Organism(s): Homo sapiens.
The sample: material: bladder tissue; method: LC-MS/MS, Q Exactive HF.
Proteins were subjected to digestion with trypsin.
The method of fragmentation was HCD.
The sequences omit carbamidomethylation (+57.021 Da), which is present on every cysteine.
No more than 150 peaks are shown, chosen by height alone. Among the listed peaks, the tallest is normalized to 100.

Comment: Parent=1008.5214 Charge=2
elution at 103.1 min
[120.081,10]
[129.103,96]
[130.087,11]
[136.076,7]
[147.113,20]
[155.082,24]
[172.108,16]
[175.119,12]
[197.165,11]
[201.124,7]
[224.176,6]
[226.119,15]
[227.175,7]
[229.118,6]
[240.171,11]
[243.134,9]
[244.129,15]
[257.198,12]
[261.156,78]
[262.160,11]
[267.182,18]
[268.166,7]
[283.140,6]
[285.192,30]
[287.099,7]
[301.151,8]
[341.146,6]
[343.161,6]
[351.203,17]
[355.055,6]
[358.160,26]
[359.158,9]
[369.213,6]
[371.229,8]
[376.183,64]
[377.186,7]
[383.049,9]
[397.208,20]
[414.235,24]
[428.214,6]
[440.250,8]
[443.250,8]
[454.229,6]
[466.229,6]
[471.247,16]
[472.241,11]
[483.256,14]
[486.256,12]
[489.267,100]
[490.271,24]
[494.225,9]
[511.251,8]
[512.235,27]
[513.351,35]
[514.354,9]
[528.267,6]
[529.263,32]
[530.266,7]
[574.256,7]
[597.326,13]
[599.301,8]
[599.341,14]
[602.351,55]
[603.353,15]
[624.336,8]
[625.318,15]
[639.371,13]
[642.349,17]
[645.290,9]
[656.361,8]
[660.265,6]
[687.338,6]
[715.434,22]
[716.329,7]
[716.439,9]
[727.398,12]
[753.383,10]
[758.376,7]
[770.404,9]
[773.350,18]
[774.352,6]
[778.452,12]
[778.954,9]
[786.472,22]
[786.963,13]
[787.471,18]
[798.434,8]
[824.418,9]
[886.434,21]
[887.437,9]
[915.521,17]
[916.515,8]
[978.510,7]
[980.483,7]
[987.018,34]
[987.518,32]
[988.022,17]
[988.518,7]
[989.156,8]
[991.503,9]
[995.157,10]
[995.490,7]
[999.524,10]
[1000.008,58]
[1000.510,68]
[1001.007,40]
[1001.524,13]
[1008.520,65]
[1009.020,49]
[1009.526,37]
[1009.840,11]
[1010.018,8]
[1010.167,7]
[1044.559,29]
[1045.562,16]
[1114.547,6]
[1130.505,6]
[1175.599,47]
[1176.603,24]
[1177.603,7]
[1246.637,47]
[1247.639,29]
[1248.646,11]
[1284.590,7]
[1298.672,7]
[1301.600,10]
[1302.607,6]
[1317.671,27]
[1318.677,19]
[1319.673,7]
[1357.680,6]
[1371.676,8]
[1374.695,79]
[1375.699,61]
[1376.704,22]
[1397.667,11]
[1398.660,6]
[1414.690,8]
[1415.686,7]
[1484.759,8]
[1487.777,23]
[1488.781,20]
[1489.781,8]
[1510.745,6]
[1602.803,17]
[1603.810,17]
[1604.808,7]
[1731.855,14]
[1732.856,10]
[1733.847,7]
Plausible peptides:
1. [+43.0058]-KIEDLGAAMEEALILDNK: 0.99
PTMs: carbamylation on the N-terminus
Protein match: Spectrin alpha chain, non-erythrocytic 1 (SPTAN1, Q13813)
Residues whose order the peaks leave open: none
Fragment matches: 489.267: y4; 129.103: y1-H2O; 1374.695: y13; 261.156: y2; 1000.510: precursor-NH3++ isotope; 1008.520: precursor++; 376.183: y3; 1375.699: y13 isotope; 1000.008: precursor-NH3++; 602.351: y5; 1009.020: precursor++ isotope; 1175.599: y10; 1246.637: y11; 1001.007: precursor-NH3++ 2nd isotope; 1009.526: precursor++ 2nd isotope; 529.263: b4; 285.192: b2; 1247.639: y11 isotope; 1044.559: y9; 512.235: b4-NH3; 1317.671: y12; 358.160: internal IED; 1176.603: y10 isotope; 414.235: b3; 490.271: y4 isotope; 1487.777: y14; 1376.704: y13 2nd isotope; 715.434: y6; 786.472: y7; 1488.781: y14 isotope; 397.208: b3-NH3; 147.113: y1; 1318.677: y12 isotope; 787.471: y7 isotope; 267.182: b2-H2O; 1603.810: y15 isotope; 1602.803: y15; 915.521: y8; 642.349: b5; 1045.562: y9 isotope; 172.108: b1; 471.247: internal IEDL; 244.129: y2-NH3; 603.353: y5 isotope; 625.318: b5-NH3; 1731.855: y16; 257.198: a2; 130.087: y1-NH3; 472.241: y4-NH3; 1248.646: y11 2nd isotope; 262.160: y2 isotope; 1397.667: b13-NH3; 1732.856: y16 isotope; 1301.600: b12; 999.524: precursor-H2O++; 753.383: b7-NH3; 243.134: internal IE; 770.404: b7; 824.418: b8-NH3; 359.158: y3-NH3; 716.439: y6 isotope; 1489.781: y14 2nd isotope; 1414.690: b13; 624.336: b5-H2O; 511.251: b4-H2O; 1284.590: b12-NH3; 1177.603: y10 2nd isotope; 268.166: b2-NH3; 227.175: internal LI; 530.266: b4 isotope; 1604.808: y15 2nd isotope; 377.186: y3 isotope; 1733.847: y16 2nd isotope; 201.124: internal DL-CO; 1415.686: b13 isotope; 1319.673: y12 2nd isotope; 229.118: internal DL; 1398.660: b13-NH3 isotope; 1510.745: b14-NH3; 1302.607: b12 isotope; 343.161: internal LDN; 1357.680: y13-NH3